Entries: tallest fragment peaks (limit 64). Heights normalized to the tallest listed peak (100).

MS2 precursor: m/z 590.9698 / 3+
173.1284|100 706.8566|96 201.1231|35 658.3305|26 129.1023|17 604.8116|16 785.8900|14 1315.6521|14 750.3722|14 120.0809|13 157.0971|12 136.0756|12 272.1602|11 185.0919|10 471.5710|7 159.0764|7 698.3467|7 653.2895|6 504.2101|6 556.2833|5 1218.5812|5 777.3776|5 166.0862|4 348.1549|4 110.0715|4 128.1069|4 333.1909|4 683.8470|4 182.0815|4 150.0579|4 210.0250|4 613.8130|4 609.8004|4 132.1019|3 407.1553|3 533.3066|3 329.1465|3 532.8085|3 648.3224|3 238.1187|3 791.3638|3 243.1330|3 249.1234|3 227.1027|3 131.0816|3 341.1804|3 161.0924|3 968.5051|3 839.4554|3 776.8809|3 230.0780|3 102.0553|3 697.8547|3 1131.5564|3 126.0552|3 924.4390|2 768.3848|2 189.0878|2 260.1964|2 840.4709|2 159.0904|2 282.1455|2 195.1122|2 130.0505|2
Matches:
  SIASPPSYENVRHKW: 0.99
Mods: none
Molecular formula: C80H119N23O23
Backbone bonds with an ion: 8 of 14
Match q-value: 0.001
Source protein: Rho-related GTP-binding protein RhoG (RHOG, P84095)
Precursor neutral mass: 1769.888 Da
Order not fixed by the main ion series: S1-I2, S7-Y8, N10-H13, K14-W15
Ion assignments: 102.06: immonium E; 110.07: immonium H; 131.08: internal-AS-CO; 136.08: immonium Y; 157.10: internal-SP-CO; 159.08: internal-AS; 159.09: immonium W; 173.13: a2; 185.09: internal-SP; 195.11: internal-PP; 201.12: b2; 272.16: b3; 282.15: internal-SPP; 333.19: y2; 341.18: b4-H2O; 348.15: internal-PSY; 407.16: internal-YEN; 609.80: y9²⁺; 658.33: y10²⁺; 697.85: y11-H2O²⁺; 698.35: y11-NH3²⁺; 706.86: y11²⁺; 750.37: y12²⁺; 776.88: y13-H2O²⁺; 777.38: y13-NH3²⁺; 785.89: y13²⁺; 839.46: y6; 968.51: y7; 1315.65: y10

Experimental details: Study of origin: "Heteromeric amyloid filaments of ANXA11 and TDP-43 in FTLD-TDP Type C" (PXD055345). Organism: Homo sapiens. Proteolysis: chymotrypsin. MS instrument: Q Exactive Plus | fragmentation: HCD.